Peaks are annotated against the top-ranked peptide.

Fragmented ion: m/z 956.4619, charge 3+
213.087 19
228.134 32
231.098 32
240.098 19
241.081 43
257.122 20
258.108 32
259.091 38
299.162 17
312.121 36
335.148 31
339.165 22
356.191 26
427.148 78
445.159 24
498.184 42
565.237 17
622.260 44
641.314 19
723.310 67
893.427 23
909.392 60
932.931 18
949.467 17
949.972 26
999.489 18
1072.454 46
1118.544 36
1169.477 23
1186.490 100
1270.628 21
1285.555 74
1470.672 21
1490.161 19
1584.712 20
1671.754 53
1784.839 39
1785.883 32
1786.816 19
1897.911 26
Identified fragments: [(1186.490, "y(9)"), (427.148, "b(4)-18"), (1285.555, "y(10)"), (723.310, "y(6)"), (909.392, "y(7)"), (1671.754, "y(13)"), (1072.454, "y(8)"), (622.260, "y(5)"), (241.081, "b(2)-18"), (498.184, "b(5)-18"), (1784.839, "y(14)"), (259.091, "b(2)"), (1118.544, "y(18)-17^2"), (312.121, "b(3)-18"), (231.098, "a(2)"), (228.134, "int(VQ)"), (258.108, "int(ADA)"), (335.148, "y(2)"), (949.972, "y(15)^2 iso1"), (356.191, "int(VQQ)"), (1897.911, "y(15)"), (445.159, "b(4)"), (1169.477, "y(9)-17"), (1470.672, "y(11)"), (1584.712, "y(12)"), (257.122, "int(QQ)"), (565.237, "y(4)"), (949.467, "y(15)^2")]
Sequence: EEADAVQQVLLSNK(+57.02)VNYWTGTEC(+57.02)R
Confidence in the match: 90%
Modified residues: carbamidomethylation on K14 and carbamidomethylation on C23 | Precursor mass error: +2.9 ppm | Backbone bonds with an ion: 15 of 23 | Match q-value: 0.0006 | Protein match: Aminotransferase (DegT/DnrJ/EryC1/StrS-family) (Rmet_2724, Q1LJS9) | Species: Cupriavidus metallidurans | Observed mass: 2866.364 Da

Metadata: Source organism: Cupriavidus metallidurans CH34. The sample was digested using trypsin. The instrument was Orbitrap Exploris 480, and the fragmentation method was HCD.